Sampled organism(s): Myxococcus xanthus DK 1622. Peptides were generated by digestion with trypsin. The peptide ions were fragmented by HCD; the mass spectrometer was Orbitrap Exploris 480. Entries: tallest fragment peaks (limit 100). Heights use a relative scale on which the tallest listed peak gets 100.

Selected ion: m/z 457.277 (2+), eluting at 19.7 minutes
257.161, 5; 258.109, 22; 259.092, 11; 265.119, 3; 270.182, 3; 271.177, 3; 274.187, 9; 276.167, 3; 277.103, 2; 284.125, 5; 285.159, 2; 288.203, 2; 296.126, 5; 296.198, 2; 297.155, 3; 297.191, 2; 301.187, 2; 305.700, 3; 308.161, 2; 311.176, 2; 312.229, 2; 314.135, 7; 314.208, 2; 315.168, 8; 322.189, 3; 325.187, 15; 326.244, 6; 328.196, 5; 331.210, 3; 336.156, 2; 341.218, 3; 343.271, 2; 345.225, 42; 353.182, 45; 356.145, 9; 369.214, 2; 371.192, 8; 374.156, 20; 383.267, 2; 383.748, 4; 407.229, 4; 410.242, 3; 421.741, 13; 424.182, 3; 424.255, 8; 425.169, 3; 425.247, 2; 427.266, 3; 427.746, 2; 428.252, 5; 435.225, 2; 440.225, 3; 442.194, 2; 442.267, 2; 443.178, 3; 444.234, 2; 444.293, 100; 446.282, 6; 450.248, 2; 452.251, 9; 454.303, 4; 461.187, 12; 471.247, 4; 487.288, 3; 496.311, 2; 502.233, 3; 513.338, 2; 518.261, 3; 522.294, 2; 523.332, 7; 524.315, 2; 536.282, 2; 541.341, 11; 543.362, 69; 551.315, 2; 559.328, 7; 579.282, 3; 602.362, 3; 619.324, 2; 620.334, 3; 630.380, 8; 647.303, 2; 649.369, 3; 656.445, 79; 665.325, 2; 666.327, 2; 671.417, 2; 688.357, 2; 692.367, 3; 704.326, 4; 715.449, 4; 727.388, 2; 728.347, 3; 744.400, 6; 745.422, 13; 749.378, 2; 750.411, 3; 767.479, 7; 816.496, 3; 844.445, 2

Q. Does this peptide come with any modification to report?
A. The answer is no.

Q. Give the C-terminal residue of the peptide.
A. Arginine [R].

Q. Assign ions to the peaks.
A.
444.293 → y4
656.445 → y6
543.362 → y5
353.182 → b3-18
345.225 → y3
258.109 → b2
452.251 → b4-18
274.187 → y2
371.192 → b3
767.479 → y7-17
328.196 → y3-17
257.161 → y2-17
427.266 → y4-17
270.182 → internal VVA
341.218 → internal QLV
551.315 → b5-18
383.267 → internal LVVA
312.229 → internal LVV

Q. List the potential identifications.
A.
  EQLVVAVR	0.99
Looks chimeric with: LIVQSPEE (2+), giving y2 277.103, b3 326.244, y3 374.156, b4 454.303, y4 461.187